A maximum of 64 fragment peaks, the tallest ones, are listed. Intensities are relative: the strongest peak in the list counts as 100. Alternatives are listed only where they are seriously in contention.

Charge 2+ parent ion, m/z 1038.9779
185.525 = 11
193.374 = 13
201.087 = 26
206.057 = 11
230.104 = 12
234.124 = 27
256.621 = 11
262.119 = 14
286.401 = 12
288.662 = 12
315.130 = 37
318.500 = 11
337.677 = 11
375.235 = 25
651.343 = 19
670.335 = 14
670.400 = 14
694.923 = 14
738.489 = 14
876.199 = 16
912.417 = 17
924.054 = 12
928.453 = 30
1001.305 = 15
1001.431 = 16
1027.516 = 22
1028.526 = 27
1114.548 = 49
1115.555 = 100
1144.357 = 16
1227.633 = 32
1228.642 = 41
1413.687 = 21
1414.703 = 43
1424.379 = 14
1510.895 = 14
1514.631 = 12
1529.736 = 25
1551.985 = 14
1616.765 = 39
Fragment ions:
b(2)	201.087
b(3)	315.130
y(3)	375.235
y(5)	651.343
y(11)-NH3²⁺	670.335
y(7)	928.453
y(8)	1027.516
y(8)+i	1028.526
y(9)	1114.548
y(10)	1227.633
y(10)+i	1228.642
y(12)	1413.687
Ranked matches:
  AENFSDGEISVNYFESIR | 99%
PTMs: none
Precursor error: -1.1 ppm
Matched intensity: 39%
Bonds covered: 9 of 17
Protein match: Ribose-phosphate pyrophosphokinase (prs, Q8KCQ2)
Protein's organism: Chlorobaculum tepidum
Neutral mass: 2075.941 Da
Order not shown by the fragments: A1-E2, F4-D6, G7-E8, N12-Y13, F14-E15, S16-R18

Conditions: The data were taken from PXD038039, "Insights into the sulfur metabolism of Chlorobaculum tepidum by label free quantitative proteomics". The sample comes from Chlorobaculum tepidum TLS. Proteolysis was carried out with trypsin. The technique used to fragment the peptides was HCD.